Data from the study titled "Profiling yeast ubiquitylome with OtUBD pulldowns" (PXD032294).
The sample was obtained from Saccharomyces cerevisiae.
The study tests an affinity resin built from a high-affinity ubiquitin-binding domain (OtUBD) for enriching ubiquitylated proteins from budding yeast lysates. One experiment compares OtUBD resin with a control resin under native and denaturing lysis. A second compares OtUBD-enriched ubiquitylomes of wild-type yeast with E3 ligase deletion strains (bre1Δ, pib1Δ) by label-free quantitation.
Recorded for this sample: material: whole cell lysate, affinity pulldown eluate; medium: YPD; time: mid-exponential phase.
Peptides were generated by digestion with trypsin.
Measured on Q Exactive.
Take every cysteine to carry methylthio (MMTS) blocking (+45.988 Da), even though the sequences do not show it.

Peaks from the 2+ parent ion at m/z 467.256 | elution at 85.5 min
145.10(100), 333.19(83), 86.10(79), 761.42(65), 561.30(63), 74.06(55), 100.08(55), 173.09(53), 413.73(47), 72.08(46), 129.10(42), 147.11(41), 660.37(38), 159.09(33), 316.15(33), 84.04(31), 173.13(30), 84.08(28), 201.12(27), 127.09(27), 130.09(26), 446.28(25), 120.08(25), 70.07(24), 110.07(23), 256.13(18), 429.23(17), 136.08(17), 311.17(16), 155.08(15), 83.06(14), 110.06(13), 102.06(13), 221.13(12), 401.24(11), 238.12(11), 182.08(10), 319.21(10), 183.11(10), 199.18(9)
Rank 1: ATTVDIWK
Match confidence: 0.99
Runners-up: n/a
Elemental formula: C43H68N10O13
Calculated mass: 932.4967 Da
Matched intensity: 72%
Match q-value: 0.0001
Source protein: eIF-2-alpha kinase activator GCN1 (GCN1, P33892)
Protein positions: 1847-1854
Organism: Saccharomyces cerevisiae
Measured neutral mass: 932.497 Da
Order not fixed by the main ion series: A1-T2
Ions assigned:
147.11: y1+
333.19: y2+
446.28: y3+
561.30: y4+
660.37: y5+
761.42: y6+
173.09: b2+
129.10: y1-H2O+
130.09: y1-NH3+
155.08: b2-H2O+
256.13: b3-H2O+
145.10: a2+
173.13: internal-TV-CO
183.11: internal-TV-H2O
201.12: internal-TV
316.15: internal-TVD
429.23: internal-TVDI
72.08: immonium V
74.06: immonium T
84.08: immonium K-NH3
86.10: immonium L/I
159.09: immonium W